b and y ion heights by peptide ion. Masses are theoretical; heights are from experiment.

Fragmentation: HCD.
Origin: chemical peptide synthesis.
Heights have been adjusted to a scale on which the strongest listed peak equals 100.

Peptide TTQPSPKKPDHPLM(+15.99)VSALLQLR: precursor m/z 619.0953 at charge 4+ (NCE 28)
175.119 13 y1
203.103 38 b2
265.176 6 y4 2+
288.203 12 y2
321.719 13 y5 2+
331.161 6 b3
416.262 63 y3
476.593 5 b13 3+
525.605 40 b14 3+
529.346 100 y4
558.628 10 b15 3+
587.638 18 b16 3+
609.317 12 b11 2+
611.317 16 b17 3+
628.873 24 y11 2+
642.430 52 y5
653.712 12 y17 3+
682.722 9 y18 3+
713.467 48 y6
715.073 97 y19 3+
740.394 10 b7
757.760 34 y20 3+
787.903 36 b14 2+
791.442 28 y21 3+
800.499 33 y7
803.443 15 y14 2+
837.438 25 b15 2+
880.954 10 b16 2+
899.567 18 y8
916.472 45 b17 2+
973.014 20 b18 2+

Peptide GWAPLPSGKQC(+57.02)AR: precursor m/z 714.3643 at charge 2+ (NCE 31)
175.119 5 y1
244.108 35 b2
246.156 1 y2
315.145 14 b3
403.701 4 y7 2+
406.187 2 y3
412.198 10 b4
452.227 77 y8 2+
508.769 8 y9 2+
525.282 4 b5
534.245 3 y4
557.295 47 y10 2+
592.814 25 y11 2+
662.340 1 y5
685.854 1 y12 2+
719.362 7 y6
806.394 6 y7
903.447 100 y8
1016.531 8 y9
1113.583 53 y10
1184.620 6 y11

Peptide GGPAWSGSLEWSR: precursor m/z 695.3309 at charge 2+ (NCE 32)
175.119 4 y1
212.103 31 b3
262.151 5 y2
283.140 21 b4
448.230 10 y3
469.219 12 b5
554.265 2 y9 2+
556.251 3 b6
577.273 5 y4
638.309 7 y11 2+
666.820 1 y12 2+
690.357 4 y5
777.389 6 y6
834.410 38 y7
921.442 100 y8
1107.522 60 y9
1178.559 13 y10
1275.612 1 y11

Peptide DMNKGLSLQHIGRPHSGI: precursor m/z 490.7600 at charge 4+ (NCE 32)
132.102 63 y1
189.123 14 y2
247.075 19 b2
276.155 9 y3
325.182 8 y9 3+
361.118 7 b3
362.198 15 y7 2+
367.869 4 y10 3+
405.563 4 y11 3+
413.214 5 y4
413.217 5 b11 3+
418.741 15 y8 2+
434.574 19 y12 3+
472.269 5 y13 3+
484.258 4 b13 3+
487.270 100 y9 2+
489.213 6 b4
491.276 69 y14 3+
510.267 16 y5
533.974 25 y15 3+
546.234 26 b5
551.299 30 y10 2+
562.295 16 b15 3+
562.779 5 b10 2+
571.988 51 y16 3+
591.306 9 b16 3+
607.841 34 y11 2+
610.313 41 b17 3+
615.669 7 y17 3+
619.322 8 b11 2+
651.357 82 y12 2+
659.318 18 b6
707.899 10 y13 2+
723.390 73 y7
736.410 61 y14 2+
746.350 17 b7
836.474 41 y8
859.434 4 b8
973.533 17 y9
987.493 5 b9

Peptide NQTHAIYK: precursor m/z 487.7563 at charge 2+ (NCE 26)
147.113 33 y1
243.109 48 b2
310.176 34 y2
430.735 17 y7 2+
494.297 17 y4
631.356 23 y5
665.337 29 b6
732.404 100 y6
828.400 22 b7

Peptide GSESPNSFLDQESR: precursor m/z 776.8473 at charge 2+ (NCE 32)
145.061 17 b2
175.119 7 y1
262.151 21 y2
274.103 11 b3
361.135 14 b4
391.194 13 y3
447.719 1 y7 2+
458.188 1 b5
519.252 41 y4
548.257 1 y9 2+
572.231 2 b6
596.783 61 y10 2+
634.279 46 y5
640.299 13 y11 2+
659.263 2 b7
747.363 52 y6
806.332 1 b8
894.432 40 y7
919.416 1 b9
981.464 46 y8
1034.443 1 b10
1095.506 29 y9
1192.559 100 y10
1279.591 16 y11
1408.634 1 y12

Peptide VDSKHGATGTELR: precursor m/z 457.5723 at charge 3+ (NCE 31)
175.119 5 y1
215.103 13 b2
288.203 21 y2
417.246 8 y3
471.244 46 y9 2+
518.293 6 y4
535.291 7 y10 2+
575.315 29 y5
578.807 36 y11 2+
636.321 100 y12 2+
676.362 22 y6
747.400 5 y7
804.421 35 y8
941.480 18 y9

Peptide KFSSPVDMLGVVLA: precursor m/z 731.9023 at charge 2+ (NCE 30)
203.139 69 y2
276.171 1 b2
302.207 12 y3
363.203 3 b3
446.715 4 b8 2+
450.235 12 b4
458.297 1 y5
503.257 6 b9 2+
531.768 35 b10 2+
571.381 1 y6
581.302 56 b11 2+
630.836 15 b12 2+
646.356 4 b6
687.378 2 b13 2+
761.383 8 b7
892.423 13 b8
1005.507 14 b9
1062.529 72 b10
1161.597 100 b11
1260.666 61 b12

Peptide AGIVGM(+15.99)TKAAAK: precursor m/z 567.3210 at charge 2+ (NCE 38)
129.066 6 b2
147.113 27 y1
218.150 17 y2
242.150 100 b3
289.187 12 y3
341.218 4 b4
360.224 23 y4
368.705 6 y7 2+
397.215 31 y8 2+
398.240 2 b5
423.231 8 b9 2+
446.750 37 y9 2+
488.319 13 y5
494.268 2 b11 2+
503.292 5 y10 2+
531.802 6 y11 2+
545.275 1 b6
589.367 21 y6
646.323 1 b7
736.402 9 y7
774.418 1 b8
793.424 60 y8
845.455 3 b9
892.492 26 y9
916.492 3 b10
987.529 1 b11
1005.576 1 y10
1062.598 1 y11

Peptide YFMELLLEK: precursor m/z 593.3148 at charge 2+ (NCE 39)
147.113 46 y1
276.155 61 y2
311.139 56 b2
389.239 100 y3
442.180 3 b3
502.324 59 y4
615.408 39 y5
744.450 40 y6
875.491 66 y7
1022.559 15 y8

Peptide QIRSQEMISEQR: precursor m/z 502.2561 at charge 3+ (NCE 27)
175.119 3 y1
242.150 1 b2
260.130 4 y4 2+
303.178 15 y2
307.174 1 b5 2+
316.672 6 y5 2+
371.696 16 b6 2+
382.192 3 y6 2+
432.220 10 y3
437.216 6 b7 2+
519.252 100 y4
613.342 4 b5
632.336 58 y5
688.851 5 y11 2+
742.384 28 b6
763.377 14 y6
873.425 23 b7
892.419 4 y7
986.509 1 b8

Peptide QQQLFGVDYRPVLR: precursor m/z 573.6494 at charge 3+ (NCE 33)
175.119 11 y1
242.666 1 y4 2+
257.124 8 b2
288.203 1 y2
320.716 1 y5 2+
385.183 2 b3
402.248 100 y6 2+
459.761 5 y7 2+
484.324 10 y4
509.296 2 y8 2+
537.806 50 y9 2+
611.341 69 y10 2+
667.883 37 y11 2+
731.912 34 y12 2+
795.941 3 y13 2+
803.489 2 y6
918.516 1 y7

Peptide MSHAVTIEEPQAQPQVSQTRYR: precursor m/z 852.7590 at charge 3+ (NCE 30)
175.119 3 y1
356.139 24 b3
427.176 26 b4
526.244 14 b5
627.292 4 b6
779.908 34 y13 2+
824.393 3 b15 2+
844.429 19 y14 2+
908.950 34 y15 2+
965.492 27 y16 2+
1016.016 100 y17 2+
1065.551 73 y18 2+
1101.069 67 y19 2+

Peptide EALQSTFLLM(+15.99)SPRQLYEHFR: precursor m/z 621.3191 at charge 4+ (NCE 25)
175.119 10 y1
201.087 31 b2
314.171 12 b3
442.230 10 b4
459.246 7 y3
493.910 6 y11 3+
531.605 32 y12 3+
569.300 41 y13 3+
588.289 5 y4
618.322 87 y14 3+
623.328 16 y9 2+
652.005 41 y15 3+
666.844 38 y10 2+
681.016 87 y16 3+
723.702 20 y17 3+
740.362 69 y11 2+
751.352 8 y5
761.397 14 y18 3+
796.904 100 y12 2+
853.446 68 y13 2+
926.980 42 y14 2+
1021.020 20 y16 2+